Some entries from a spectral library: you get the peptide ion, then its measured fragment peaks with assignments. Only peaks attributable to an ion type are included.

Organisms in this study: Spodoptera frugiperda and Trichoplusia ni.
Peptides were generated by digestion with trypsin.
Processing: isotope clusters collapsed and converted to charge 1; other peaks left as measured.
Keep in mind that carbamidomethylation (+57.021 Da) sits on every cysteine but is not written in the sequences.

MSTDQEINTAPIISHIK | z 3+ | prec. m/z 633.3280
```
110.072 [40%] H immonium,
129.102 [22%] y1-H2O,
130.086 [13%] y1-NH3,
147.113 [21%] y1,
191.085 [15%] a2,
219.080 [22%] b2,
260.197 [8%] y2,
338.180 [26%] ISH internal,
345.138 [7%] TDQ internal,
373.136 [8%] DQE internal,
397.256 [14%] y3,
451.267 [7%] IISH internal,
484.289 [19%] y4,
548.321 [25%] PIISH internal,
597.375 [26%] y5,
661.404 [16%] PIISHI internal,
692.256 [12%] b6,
710.459 [9%] y6,
807.509 [100%] y7,
878.545 [7%] y8,
1002.422 [8%] b9-H2O
```
Match probability: 99%

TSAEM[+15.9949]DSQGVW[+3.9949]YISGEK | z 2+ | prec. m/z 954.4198
```
129.102 [18%] y1-H2O,
130.086 [11%] y1-NH3,
136.076 [8%] Y immonium,
147.113 [26%] y1,
159.077 [6%] SA internal,
161.092 [10%] a2,
171.076 [30%] b2-H2O,
189.087 [14%] b2,
201.087 [14%] AE internal,
242.113 [37%] b3-H2O,
258.145 [8%] y2-H2O,
259.075 [14%] EM[+15.9949]-H2O internal,
260.123 [12%] b3,
263.069 [18%] M[+15.9949]D internal,
276.155 [10%] y2,
277.085 [12%] EM[+15.9949] internal,
288.119 [5%] SAE internal,
330.112 [5%] AEM[+15.9949]-H2O internal,
333.177 [29%] y3,
347.172 [5%] GVW[+3.9949] internal,
348.121 [7%] AEM[+15.9949] internal,
354.147 [5%] W[+3.9949]Y internal,
389.167 [11%] b4,
402.199 [5%] y4-H2O,
420.209 [100%] y4,
463.148 [6%] AEM[+15.9949]D internal,
533.293 [48%] y5,
696.356 [39%] y6,
869.411 [14%] y7-NH3,
886.432 [48%] y7,
985.502 [10%] y8,
1042.520 [53%] y9,
1153.559 [13%] y10-NH3,
1170.581 [11%] y10,
1257.612 [24%] y11,
1354.638 [4%] y12-H2O,
1372.640 [19%] y12,
1455.676 [8%] y13-CH4SO
```
Match probability: 90%

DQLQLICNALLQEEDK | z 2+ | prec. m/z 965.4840
```
129.103 [10%] y1-H2O,
130.087 [5%] y1-NH3,
147.113 [10%] y1,
214.155 [5%] QL-CO internal,
216.098 [5%] a2,
226.083 [7%] b2-H2O,
227.066 [12%] b2-NH3,
242.150 [30%] QL internal,
244.093 [100%] b2,
262.140 [12%] y2,
275.081 [4%] CN internal,
299.172 [3%] NAL internal,
339.167 [4%] b3-H2O,
340.148 [5%] b3-NH3,
346.118 [12%] CNA internal,
355.234 [12%] LQL internal,
357.177 [35%] b3,
373.172 [8%] y3-H2O,
391.185 [5%] y3,
459.202 [13%] ICNA internal,
468.209 [8%] b4-NH3,
485.236 [17%] b4,
520.226 [15%] y4,
581.296 [4%] b5-NH3,
598.322 [15%] b5,
630.275 [7%] y5-H2O,
631.259 [12%] y5-NH3,
648.284 [17%] y5,
761.368 [29%] y6,
874.453 [13%] y7,
945.489 [11%] y8,
1059.533 [9%] y9,
1202.540 [6%] y10-NH3,
1219.565 [33%] y10,
1332.650 [22%] y11,
1445.732 [14%] y12,
1556.757 [4%] y13-NH3
```
Match probability: 99%

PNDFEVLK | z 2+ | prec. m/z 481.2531
```
120.081 [93%] F immonium,
129.102 [89%] y1-H2O,
130.086 [71%] y1-NH3,
147.113 [100%] y1,
184.108 [9%] a2,
212.103 [19%] b2,
260.197 [42%] y2,
327.130 [26%] b3,
359.267 [13%] y3,
376.187 [10%] FEV internal,
377.146 [15%] NDF internal,
392.145 [19%] DFE internal,
491.214 [8%] DFEV internal,
506.188 [25%] NDFE internal,
603.240 [18%] b5,
635.377 [10%] y5,
750.407 [15%] y6,
847.419 [9%] y7-NH3,
864.444 [25%] y7
```
Match probability: 99%